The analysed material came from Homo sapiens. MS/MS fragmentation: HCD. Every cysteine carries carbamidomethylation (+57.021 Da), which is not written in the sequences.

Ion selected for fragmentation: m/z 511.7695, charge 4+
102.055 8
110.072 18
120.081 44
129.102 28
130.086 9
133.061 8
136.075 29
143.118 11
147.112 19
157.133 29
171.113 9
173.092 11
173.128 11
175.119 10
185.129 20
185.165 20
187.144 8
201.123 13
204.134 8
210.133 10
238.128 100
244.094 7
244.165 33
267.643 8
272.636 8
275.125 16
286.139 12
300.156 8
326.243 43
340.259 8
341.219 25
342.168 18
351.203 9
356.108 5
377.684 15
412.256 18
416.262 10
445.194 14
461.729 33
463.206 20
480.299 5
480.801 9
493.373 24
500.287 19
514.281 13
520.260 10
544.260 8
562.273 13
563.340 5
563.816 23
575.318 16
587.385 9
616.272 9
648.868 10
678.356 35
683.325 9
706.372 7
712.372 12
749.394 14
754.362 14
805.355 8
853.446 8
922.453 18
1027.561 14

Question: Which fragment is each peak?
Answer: 147.112 [y1 +K], 244.165 [y2 +P], 412.256 [y4 +PA], 575.318 [y5 +Y], 712.372 [y6 +H], 238.128 [y6^3], 1027.561 [y9 +TTL], 514.281 [y9^2], 563.816 [y10^2 +V], 648.868 [y12^2 +GL], 706.372 [y13^2 +D], 275.125 [b2 +HH], 463.206 [b4 +ST], 562.273 [b5 +V], 805.355 [b8 +ADG], 129.102 [y1-18], 130.086 [y1-17], 445.194 [b4-18], 544.260 [b5-18], 272.636 [b5-18^2], 244.094 [int. ADG], 286.139 [int. VAD], 110.072 [immonium H], 136.075 [immonium Y]

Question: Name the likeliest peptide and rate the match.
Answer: HHSTVADGLVTTLHYPAPK
Probability correct: 99%

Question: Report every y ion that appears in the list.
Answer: y1, y2, y4, y5, y6, y9, y10, y12 and y13.

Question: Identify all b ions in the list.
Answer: b2, b4, b5 and b8.